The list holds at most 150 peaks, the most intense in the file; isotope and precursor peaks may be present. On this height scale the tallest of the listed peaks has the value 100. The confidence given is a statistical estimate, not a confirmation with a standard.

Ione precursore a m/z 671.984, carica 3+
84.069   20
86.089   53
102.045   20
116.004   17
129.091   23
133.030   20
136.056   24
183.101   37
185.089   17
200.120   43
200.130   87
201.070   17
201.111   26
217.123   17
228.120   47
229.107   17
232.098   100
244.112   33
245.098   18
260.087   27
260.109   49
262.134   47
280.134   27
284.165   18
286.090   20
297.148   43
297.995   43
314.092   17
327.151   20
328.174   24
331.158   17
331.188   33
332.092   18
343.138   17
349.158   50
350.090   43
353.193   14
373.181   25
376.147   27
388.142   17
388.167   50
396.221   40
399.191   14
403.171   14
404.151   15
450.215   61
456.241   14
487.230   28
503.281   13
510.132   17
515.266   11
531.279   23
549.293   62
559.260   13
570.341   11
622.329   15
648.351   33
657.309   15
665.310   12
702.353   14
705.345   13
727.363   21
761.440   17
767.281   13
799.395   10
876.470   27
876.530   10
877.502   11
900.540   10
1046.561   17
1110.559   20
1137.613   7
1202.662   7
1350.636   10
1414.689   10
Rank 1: NIC[Carbamidomethyl]VIGSC[Carbamidomethyl]SM[Oxidation]DLVVTSDK
Conf.: very likely, 90%
Modifications: carbamidomethylation on C3, carbamidomethylation on C8 and oxidation on M10; Calculated monoisotopic mass: 2012.9217 Da; Share of listed intensity explained: 17%; Backbone bonds with an ion: 7 of 17; Observed mass: 2012.930 Da; Order taken from the database: N1-C3, I5-M10, T15-K18
Fragment annotation: 450.215 is y4, 549.293 is y5, 648.351 is y6, 761.440 is y7, 876.470 is y8, 388.167 is b3, 487.230 is b4, 331.158 is y3-H2O, 531.279 is y5-H2O

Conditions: Organism of origin: Bacillus subtilis. The sample: extract: phosphopeptide enrichment. Enzyme used for proteolysis: trypsin. Measured on TripleTOF 5600.